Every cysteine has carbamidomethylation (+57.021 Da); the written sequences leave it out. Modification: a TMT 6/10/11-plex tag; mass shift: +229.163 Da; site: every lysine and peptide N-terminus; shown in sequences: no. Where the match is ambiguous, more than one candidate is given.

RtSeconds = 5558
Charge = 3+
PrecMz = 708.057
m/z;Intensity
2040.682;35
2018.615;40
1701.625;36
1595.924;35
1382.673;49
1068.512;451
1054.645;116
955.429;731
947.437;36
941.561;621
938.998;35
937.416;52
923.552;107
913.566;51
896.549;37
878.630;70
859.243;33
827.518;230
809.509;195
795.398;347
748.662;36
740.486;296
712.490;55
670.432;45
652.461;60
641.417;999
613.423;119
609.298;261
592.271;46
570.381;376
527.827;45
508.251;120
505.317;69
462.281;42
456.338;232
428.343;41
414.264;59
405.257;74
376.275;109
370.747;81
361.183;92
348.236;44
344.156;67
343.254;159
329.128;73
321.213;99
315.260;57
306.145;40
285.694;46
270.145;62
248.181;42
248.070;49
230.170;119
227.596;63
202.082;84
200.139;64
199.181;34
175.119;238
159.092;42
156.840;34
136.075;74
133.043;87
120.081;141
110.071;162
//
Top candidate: LINAVSNIICSVTFGER (99%)
PTMs: only the fixed ones
Formula: C90[13C]4H157N24[15N]O28S
Monoisotopic mass: 2121.1455 Da
Matched intensity: 78%
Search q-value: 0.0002
Protein match: Cytochrome P450 2J5 (Cyp2j5, O54749)
Protein positions: 184-200
Protein's organism: Mus musculus
Measured neutral mass: 2121.149 Da
Stretches of unproven order: S11-V12, G15-E16
Fragment matches: immonium F (120.08) | immonium C(cam) (133.04) | y(1) (175.12) | SN internal (202.08) | whole tag (230.17) | CS internal (248.07) | TFG internal (306.15) | a(1) (315.26) | b(1) (343.25) | y(3)-NH3 (344.16) | y(3) (361.18) | a(2) (428.34) | b(2) (456.34) | y(4) (508.25) | b(3) (570.38) | y(5)-NH3 (592.27) | y(5) (609.30) | a(4) (613.42) | b(4) (641.42) | a(5) (712.49) | b(5) (740.49) | y(7) (795.40) | b(6)-H2O (809.51) | b(6) (827.52) | a(7) (913.57) | b(7)-H2O (923.55) | y(8)-H2O (937.42) | b(7) (941.56) | y(8) (955.43) | b(8) (1054.65) | y(9) (1068.51) | y(12) (1382.67)

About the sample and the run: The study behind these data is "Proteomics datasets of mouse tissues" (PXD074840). The sample was prepared from Mus musculus. The sample: strain: C57BL/6N; sex: male and female mixed in TMT set. Protein digestion was performed with trypsin. The measurements used Orbitrap Exploris 240 as the mass spectrometer and HCD for fragmentation.